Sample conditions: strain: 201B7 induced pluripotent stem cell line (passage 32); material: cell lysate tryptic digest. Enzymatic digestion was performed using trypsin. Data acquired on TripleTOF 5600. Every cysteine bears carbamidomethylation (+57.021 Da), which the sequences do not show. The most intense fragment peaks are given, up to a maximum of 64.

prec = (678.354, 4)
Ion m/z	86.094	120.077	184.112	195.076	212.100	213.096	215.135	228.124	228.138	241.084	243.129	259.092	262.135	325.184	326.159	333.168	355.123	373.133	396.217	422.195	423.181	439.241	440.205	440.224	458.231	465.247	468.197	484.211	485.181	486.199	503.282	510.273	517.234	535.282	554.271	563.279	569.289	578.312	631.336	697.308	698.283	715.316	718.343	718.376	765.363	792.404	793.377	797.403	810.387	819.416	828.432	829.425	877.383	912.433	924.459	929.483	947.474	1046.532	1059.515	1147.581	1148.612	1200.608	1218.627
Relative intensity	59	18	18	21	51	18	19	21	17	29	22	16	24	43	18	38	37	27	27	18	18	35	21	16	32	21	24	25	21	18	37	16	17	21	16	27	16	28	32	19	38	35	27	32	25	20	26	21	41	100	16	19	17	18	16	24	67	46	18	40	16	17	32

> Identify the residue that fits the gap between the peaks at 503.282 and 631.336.
The residue mass of glutamine (Q) is 128.059, which matches the gap of 128.054.

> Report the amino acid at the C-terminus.
The residue is lysine (K).

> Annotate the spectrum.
{"Imm-L/I": 86.09, "internal NP": 212.10, "internal TL": 215.14, "b2-H2O+": 241.08, "b2+": 259.09, "y2+": 262.14, "internal INP": 325.18, "y3+": 333.17, "b3-H2O+": 355.12, "b3+": 373.13, "y9-H2O++": 465.25, "b4-H2O+": 468.20, "y5+": 503.28, "y6+": 631.34, "b6-H2O+": 697.31, "b6-NH3+": 698.28, "b6+": 715.32, "y7+": 718.38, "b7-H2O+": 810.39, "y8+": 819.42, "b8-NH3+": 924.46, "y9-H2O+": 929.48, "y9+": 947.47, "y10+": 1046.53, "y11+": 1147.58, "y12-H2O+": 1200.61, "y12+": 1218.63}

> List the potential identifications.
{"EENIQTLLINPNIATVQTSQGLADK": 0.99}